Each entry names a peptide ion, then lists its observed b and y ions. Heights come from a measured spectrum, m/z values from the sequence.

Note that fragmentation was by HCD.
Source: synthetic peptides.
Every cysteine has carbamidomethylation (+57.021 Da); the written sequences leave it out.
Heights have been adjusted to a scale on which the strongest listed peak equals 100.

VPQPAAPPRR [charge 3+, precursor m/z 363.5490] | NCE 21
175.119	3	y1
197.128	4	b2
263.166	5	y4++
325.187	6	b3
334.204	3	y6++
382.730	100	y7++
446.759	23	y8++
495.286	46	y9++
525.326	3	y4
764.453	3	y7

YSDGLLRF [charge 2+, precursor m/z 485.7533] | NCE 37
166.086	5	y1
251.103	10	b2
322.187	8	y2
435.271	21	y3
548.355	8	y4
605.377	100	y5
720.404	67	y6
807.436	92	y7

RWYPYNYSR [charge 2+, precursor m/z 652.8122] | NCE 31
175.119	58	y1
262.151	8	y2
302.156	6	b4++
343.188	10	b2
400.190	3	y6++
425.214	7	y3
440.709	3	b6++
506.251	50	b3
522.240	11	b7++
539.257	6	y4
702.321	3	y5
766.367	30	b5
799.373	70	y6
880.410	63	b6
962.437	56	y7
1043.473	18	b7
1130.505	32	b8
1148.516	100	y8

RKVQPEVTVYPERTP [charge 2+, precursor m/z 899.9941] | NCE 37
116.071	34	y1
217.118	25	y2
285.203	20	b2
373.219	70	y3
384.272	25	b3
469.775	23	b8++
512.330	39	b4
519.309	18	b9++
599.315	39	y5
738.426	39	b6
762.378	18	y6
791.939	100	b13++
837.494	16	b7
842.462	27	b14++
861.446	18	y7
938.542	16	b8
962.494	27	y8
1037.610	48	b9
1061.563	30	y9
1190.605	11	y10
1200.674	84	b10
1287.658	91	y11
1415.717	16	y12
1426.769	25	b12
1514.785	16	y13
1642.880	14	y14

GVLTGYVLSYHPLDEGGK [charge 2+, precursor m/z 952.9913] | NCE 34
147.113	3	y1
157.097	11	b2
204.134	4	y2
261.156	12	y3
270.181	15	b3
371.229	8	b4
390.198	15	y4
428.250	5	b5
505.225	11	y5
551.762	2	y10++
591.314	8	b6
608.304	3	y11++
618.309	7	y6
657.838	3	y12++
690.382	5	b7
715.362	100	y7
739.370	2	y13++
767.880	4	y14++
803.466	2	b8
818.404	6	y15++
852.421	23	y8
874.946	3	y16++
1015.484	11	y9
1102.516	31	y10
1190.620	4	b11
1215.600	36	y11
1314.669	20	y12
1477.732	6	y13
1515.784	1	b14
1534.754	14	y14
1635.801	9	y15

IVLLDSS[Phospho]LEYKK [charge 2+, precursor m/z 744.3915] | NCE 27
147.113	9	y1
213.160	100	b2
275.208	10	y2
326.244	63	b3
438.271	15	y3
439.328	7	b4
525.231	4	y8++
554.355	8	b5
567.314	8	y4
581.773	14	y9++
638.315	83	y10++
680.398	13	y5
687.849	22	y11++
847.396	5	y6
921.469	3	b8
934.428	16	y7
1049.455	47	y8
1162.539	41	y9
1275.623	50	y10

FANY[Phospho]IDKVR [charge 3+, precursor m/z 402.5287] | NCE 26
175.119	9	y1
201.645	2	y3++
219.113	8	b2
259.158	1	y4++
274.187	8	y2
333.156	2	b3
402.282	37	y3
437.215	19	y6++
494.237	72	y7++
517.309	20	y4
529.755	100	y8++
576.185	5	b4
630.393	18	y5
873.423	10	y6

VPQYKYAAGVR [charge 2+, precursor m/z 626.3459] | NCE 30
175.119	3	y1
197.128	6	b2
325.187	6	b3
331.209	3	y3
402.246	2	y4
473.283	7	y5
488.250	3	b4
528.285	7	y9++
576.812	100	y10++
616.345	2	b5
636.346	18	y6
764.441	12	y7
779.409	2	b6
927.505	19	y8
1055.563	12	y9
1152.616	3	y10

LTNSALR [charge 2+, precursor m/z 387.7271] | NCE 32
175.119	53	y1
215.139	17	b2
288.203	13	y2
359.240	12	y3
446.272	40	y4
560.315	100	y5
661.363	63	y6

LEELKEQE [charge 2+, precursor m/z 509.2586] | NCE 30
148.060	20	y1
243.134	91	b2
276.119	5	y2
372.177	22	b3
405.162	4	y3
485.261	3	b4
533.257	40	y4
646.341	42	y5
742.398	4	b6
775.383	100	y6
870.457	6	b7
904.426	45	y7

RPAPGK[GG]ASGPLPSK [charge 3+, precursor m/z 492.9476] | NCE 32
147.113	11	y1
234.145	15	y2
254.161	20	b2
271.171	3	y5++
325.198	39	b3
331.198	100	y3
343.198	2	y7++
361.209	14	b6++
396.727	8	b7++
440.243	6	b8++
444.282	5	y4
468.754	3	b9++
479.272	24	b5
499.785	3	y9++
517.281	3	b10++
541.334	18	y5
573.823	7	b11++
576.822	5	y11++
598.356	34	y6
685.388	68	y7
721.410	10	b6
756.425	49	y8
792.448	5	b7
879.480	3	b8
936.501	4	b9
1055.584	2	y10

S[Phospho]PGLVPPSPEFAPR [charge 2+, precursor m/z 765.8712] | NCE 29
265.058	3	b2
322.080	6	b3
435.164	14	b4
490.277	1	y4
499.259	29	y9++
534.232	5	b5
548.793	1	y10++
716.373	3	y6
900.457	5	y8
997.510	100	y9
1096.579	13	y10
1209.663	2	y11